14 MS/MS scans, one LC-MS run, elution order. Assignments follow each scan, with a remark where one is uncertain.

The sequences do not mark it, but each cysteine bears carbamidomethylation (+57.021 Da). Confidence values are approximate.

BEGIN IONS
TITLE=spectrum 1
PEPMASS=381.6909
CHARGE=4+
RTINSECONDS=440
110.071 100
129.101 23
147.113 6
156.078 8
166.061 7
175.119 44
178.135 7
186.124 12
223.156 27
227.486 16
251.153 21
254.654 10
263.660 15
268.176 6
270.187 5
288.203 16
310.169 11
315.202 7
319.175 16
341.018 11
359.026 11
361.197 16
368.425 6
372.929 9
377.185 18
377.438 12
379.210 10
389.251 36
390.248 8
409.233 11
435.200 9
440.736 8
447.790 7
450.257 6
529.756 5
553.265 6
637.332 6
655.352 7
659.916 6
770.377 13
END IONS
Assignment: HIQSCKDEHTLR
Probability correct: 99%
What each peak is: imm H = 110.071; y1 = 175.119; y3-H2O^2+ = 186.124; a2 = 223.156; b2 = 251.153; y4-H2O^2+ = 254.654; y4^2+ = 263.660; y2 = 288.203; y5-H2O^2+ = 319.175; b3-H2O = 361.197; parent-H2O^4+ = 377.185; parent-H2O^4+ M+1 = 377.438; b3 = 379.210; y3 = 389.251; b7^2+ = 435.200; y7-H2O^2+ = 440.736; y8^2+ = 529.756; y5 = 655.352; y6 = 770.377

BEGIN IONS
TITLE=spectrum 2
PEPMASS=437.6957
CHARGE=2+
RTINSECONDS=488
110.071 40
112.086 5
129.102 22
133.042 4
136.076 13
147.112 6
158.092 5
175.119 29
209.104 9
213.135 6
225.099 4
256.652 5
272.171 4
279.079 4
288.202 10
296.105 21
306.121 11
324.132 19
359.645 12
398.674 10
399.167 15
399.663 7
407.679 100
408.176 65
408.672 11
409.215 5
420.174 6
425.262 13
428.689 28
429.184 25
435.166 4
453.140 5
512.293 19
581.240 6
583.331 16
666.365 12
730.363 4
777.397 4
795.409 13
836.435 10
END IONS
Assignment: no peptide assigned
Several fragments fit a peptide of similar m/z: KCYEM(+15.99)ASHLR, charge 3, m/z 437.54; its peaks: y1 = 175.119; y2 = 288.202; y3 = 425.262; y4 = 512.293; b4 = 581.240; y5 = 583.331; y6 = 730.363

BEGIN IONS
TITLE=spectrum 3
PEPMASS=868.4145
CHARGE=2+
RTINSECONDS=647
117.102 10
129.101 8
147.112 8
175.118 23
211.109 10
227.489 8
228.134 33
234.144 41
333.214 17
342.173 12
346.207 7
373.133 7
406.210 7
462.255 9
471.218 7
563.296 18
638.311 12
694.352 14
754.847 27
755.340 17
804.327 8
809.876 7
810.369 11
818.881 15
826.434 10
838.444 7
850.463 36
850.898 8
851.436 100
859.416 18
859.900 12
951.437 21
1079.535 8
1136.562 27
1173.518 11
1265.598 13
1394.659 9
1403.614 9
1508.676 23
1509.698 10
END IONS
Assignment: VQNEEGKCEVTEVSK
Probability correct: 99%
What each peak is: y1-H2O = 129.101; y1 = 147.112; b2-NH3 = 211.109; b2 = 228.134; y2 = 234.144; y3 = 333.214; b3 = 342.173; NEE internal = 373.133; y4 = 462.255; b4 = 471.218; y5 = 563.296; y13^2+ = 754.847; y14-H2O^2+ = 809.876; y14-NH3^2+ = 810.369; y14^2+ = 818.881; parent-H2O^2+ = 859.416; parent-NH3^2+ = 859.900; y8 = 951.437; y9 = 1079.535; y10 = 1136.562; b10 = 1173.518; y11 = 1265.598; y12 = 1394.659; b12 = 1403.614; y13 = 1508.676

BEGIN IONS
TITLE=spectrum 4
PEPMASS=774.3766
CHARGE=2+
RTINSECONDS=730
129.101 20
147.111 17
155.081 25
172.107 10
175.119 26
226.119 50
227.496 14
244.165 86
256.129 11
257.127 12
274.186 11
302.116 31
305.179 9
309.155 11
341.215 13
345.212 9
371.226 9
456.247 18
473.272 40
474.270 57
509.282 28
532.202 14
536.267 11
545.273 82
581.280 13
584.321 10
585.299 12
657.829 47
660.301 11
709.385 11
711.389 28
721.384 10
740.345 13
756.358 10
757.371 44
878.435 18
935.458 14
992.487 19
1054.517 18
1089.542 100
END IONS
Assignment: not identified

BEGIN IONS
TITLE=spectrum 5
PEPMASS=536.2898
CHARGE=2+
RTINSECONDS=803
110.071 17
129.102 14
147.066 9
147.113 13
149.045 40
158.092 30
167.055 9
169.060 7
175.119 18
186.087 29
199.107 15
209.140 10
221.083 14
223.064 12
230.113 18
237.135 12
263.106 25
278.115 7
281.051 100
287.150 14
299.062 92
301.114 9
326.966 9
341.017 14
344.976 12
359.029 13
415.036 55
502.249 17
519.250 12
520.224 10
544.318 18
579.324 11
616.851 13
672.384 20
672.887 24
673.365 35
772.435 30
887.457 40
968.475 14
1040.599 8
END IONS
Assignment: TQVLQPEEK
Probability correct: 30%
What each peak is: y1-H2O = 129.102; y1 = 147.113; b2 = 230.113; y4 = 502.249

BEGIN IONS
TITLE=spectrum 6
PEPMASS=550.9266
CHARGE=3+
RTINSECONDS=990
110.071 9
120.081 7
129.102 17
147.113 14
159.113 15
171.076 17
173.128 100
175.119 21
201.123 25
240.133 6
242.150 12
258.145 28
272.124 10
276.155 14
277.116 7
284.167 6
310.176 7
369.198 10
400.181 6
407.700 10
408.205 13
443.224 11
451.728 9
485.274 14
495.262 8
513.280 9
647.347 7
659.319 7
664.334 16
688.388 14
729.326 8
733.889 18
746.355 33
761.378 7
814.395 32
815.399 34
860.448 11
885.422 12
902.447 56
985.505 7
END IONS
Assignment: EPNPEAPAAAPEQSSR
Probability correct: 40%
Alternatives: EEAASEVEAASVAMEK - 20%
The evidence is split between these peptides.
What each peak is, taking the likeliest candidate: y1 = 175.119; y15^2+ = 761.378

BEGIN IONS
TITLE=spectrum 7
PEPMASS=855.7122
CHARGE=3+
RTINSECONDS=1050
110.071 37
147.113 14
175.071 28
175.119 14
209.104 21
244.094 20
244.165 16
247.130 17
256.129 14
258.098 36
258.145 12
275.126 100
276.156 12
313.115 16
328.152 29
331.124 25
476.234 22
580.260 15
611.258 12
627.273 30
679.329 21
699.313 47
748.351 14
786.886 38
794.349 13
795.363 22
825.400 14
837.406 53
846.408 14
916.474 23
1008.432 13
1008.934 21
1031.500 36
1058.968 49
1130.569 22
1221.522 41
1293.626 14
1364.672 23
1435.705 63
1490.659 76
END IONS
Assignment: no reliable match

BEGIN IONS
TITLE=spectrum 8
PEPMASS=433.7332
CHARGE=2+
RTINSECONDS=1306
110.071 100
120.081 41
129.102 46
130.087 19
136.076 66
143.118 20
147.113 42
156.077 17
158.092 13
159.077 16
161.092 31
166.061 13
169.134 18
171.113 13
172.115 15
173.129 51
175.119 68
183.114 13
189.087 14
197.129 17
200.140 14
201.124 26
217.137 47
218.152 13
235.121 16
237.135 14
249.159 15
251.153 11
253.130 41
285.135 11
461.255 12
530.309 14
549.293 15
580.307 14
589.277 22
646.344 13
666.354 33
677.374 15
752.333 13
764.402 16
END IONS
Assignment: TSFFHVK with an M+1 precursor
Probability correct: 40%
Alternatives: MLQVAAPH - 20%
The evidence is split between these peptides.
What each peak is, taking the likeliest candidate: imm H = 110.071; imm F = 120.081; y1-H2O = 129.102; y1-NH3 = 130.087; y1 = 147.113; a2 = 161.092; b2 = 189.087; y4 = 530.309; y5 = 677.374; y6 = 764.402

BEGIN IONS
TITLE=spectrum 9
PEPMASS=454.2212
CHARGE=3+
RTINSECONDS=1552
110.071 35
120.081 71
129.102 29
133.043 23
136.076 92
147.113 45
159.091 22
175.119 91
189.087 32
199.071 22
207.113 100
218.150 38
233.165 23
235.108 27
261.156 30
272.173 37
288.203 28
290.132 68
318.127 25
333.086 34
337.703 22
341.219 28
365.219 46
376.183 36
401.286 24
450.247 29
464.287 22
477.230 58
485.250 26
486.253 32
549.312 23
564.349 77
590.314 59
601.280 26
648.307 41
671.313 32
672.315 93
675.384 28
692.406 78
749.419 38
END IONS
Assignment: unidentified

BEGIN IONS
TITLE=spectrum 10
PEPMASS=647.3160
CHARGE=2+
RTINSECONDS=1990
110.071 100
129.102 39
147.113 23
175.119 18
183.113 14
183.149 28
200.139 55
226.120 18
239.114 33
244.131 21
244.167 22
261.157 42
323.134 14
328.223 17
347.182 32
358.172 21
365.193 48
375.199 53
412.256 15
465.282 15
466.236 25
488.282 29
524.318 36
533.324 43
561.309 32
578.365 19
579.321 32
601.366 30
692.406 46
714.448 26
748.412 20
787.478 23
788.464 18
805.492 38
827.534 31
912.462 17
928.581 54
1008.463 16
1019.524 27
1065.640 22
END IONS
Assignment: VSVGEFVGEGEGK
Probability correct: 50%
What each peak is: y1-H2O = 129.102; y1 = 147.113; y10 = 1008.463
Probably mixed in: NLHTLILINNK, charge 2, m/z 646.89; its peaks: y2 = 261.157; b3 = 365.193; y3 = 375.199; y4 = 488.282; b5 = 579.321; y5 = 601.366; b6 = 692.406; y6 = 714.448; b7 = 805.492; y7 = 827.534; y8 = 928.581; y9 = 1065.640

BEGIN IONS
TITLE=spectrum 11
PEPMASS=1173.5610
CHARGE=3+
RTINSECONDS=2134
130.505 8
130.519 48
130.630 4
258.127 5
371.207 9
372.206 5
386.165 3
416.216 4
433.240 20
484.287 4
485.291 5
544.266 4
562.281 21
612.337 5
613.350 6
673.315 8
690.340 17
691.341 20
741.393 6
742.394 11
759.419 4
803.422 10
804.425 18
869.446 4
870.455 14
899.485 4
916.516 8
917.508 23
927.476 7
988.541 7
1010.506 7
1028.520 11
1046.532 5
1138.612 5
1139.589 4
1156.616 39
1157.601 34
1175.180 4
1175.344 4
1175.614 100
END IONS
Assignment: not identified

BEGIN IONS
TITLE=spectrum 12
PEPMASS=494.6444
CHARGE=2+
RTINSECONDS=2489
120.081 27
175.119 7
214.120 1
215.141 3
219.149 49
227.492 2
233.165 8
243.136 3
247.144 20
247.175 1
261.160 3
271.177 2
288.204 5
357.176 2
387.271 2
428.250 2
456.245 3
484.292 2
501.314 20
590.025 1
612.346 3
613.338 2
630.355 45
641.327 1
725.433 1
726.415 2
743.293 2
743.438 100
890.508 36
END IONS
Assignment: no peptide assigned
Several fragments fit a peptide of similar m/z: VFLENVIR, charge 2, m/z 495.29; its peaks: y1 = 175.119; b2 = 247.144; y2 = 288.204; y3 = 387.271; y4 = 501.314; y5 = 630.355; y6 = 743.438; y7 = 890.508

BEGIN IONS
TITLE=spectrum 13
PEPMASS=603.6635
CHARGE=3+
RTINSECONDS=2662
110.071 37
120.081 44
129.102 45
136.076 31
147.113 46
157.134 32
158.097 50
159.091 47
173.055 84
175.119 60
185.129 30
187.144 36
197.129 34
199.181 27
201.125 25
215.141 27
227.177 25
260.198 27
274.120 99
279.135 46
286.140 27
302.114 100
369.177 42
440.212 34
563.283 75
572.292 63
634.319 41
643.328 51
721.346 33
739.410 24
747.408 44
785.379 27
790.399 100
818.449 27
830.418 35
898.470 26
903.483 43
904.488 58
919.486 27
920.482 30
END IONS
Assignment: DLKLDNVLLDSEGHIK
Probability correct: 75%
What each peak is: imm H = 110.071; y1-H2O = 129.102; y1 = 147.113; a2 = 201.125; y2 = 260.198; y7 = 785.379; y8 = 898.470
Probably mixed in: DWLFAPHYR, charge 2, m/z 602.80; its peaks: y1 = 175.119; b2 = 302.114; y4 = 572.292; y5 = 643.328; y6 = 790.399; y7 = 903.483

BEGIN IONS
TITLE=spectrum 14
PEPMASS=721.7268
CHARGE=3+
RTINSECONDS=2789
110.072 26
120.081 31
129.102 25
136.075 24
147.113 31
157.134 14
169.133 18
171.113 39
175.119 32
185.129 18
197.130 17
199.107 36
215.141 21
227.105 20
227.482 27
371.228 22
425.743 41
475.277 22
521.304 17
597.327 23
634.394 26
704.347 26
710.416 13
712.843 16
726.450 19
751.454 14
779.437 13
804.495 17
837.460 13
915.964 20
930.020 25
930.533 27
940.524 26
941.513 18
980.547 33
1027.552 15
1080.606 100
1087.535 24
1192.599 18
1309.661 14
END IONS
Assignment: not identified

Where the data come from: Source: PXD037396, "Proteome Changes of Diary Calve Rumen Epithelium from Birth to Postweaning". Sample source (organism): Bos taurus. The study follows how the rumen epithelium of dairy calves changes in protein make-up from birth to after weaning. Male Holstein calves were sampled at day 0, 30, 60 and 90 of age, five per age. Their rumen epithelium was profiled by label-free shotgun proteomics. Conditions of this sample: strain: Holstein; material: rumen epithelium. Proteins were cut into peptides with trypsin. Which instrument and fragmentation? Q Exactive HF and HCD.